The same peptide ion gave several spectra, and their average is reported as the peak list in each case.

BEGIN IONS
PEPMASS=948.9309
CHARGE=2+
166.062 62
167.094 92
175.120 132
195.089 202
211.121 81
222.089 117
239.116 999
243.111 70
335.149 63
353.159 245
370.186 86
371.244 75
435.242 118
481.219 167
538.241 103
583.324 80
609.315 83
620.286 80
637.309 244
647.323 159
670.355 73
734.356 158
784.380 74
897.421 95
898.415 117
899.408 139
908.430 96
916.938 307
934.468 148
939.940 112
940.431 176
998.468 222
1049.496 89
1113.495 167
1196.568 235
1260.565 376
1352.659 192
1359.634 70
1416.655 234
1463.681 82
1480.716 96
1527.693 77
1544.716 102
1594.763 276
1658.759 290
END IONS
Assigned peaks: 175.120 [y1 +R]; 435.242 [y3 +M[Oxidation]L]; 647.323 [y5 +PD]; 734.356 [y6 +S]; 897.421 [y7 +Y]; 998.468 [y8 +T]; 1113.495 [y9 +D]; 1260.565 [y10 +F]; 1359.634 [y11 +V]; 1416.655 [y12 +G]; 1544.716 [y13 +Q]; 1658.759 [y14 +N]; 898.415 [y15++ +H]; 239.116 [b2 +TH]; 353.159 [b3 +N]; 481.219 [b4 +Q]; 538.241 [b5 +G]; 637.309 [b6 +V]; 784.380 [b7 +F]; 899.408 [b8 +D]; 371.244 [y3-CH4SO]; 583.324 [y5-CH4SO]; 670.355 [y6-CH4SO]; 934.468 [y8-CH4SO]; 1049.496 [y9-CH4SO]; 1196.568 [y10-CH4SO]; 1352.659 [y12-CH4SO]; 1480.716 [y13-CH4SO]; 1527.693 [y13-NH3]; 1594.763 [y14-CH4SO]; 335.149 [b3-H2O]; 620.286 [b6-NH3]; 211.121 [a2]; 609.315 [a6]; 916.938 [p-CH4SO++]; 939.940 [p-H2O++]; 940.431 [p-NH3++]; 243.111 [internal-NQ]
Best match: THNQGVFDTYSPDM[Oxidation]LR, 0.99
Matched intensity: 90%; Bond coverage: 13 of 15; Stretches of unproven order: P12-D13, M14-L15

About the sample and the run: This sample is of Escherichia coli origin. MS2 fragmentation method: HCD.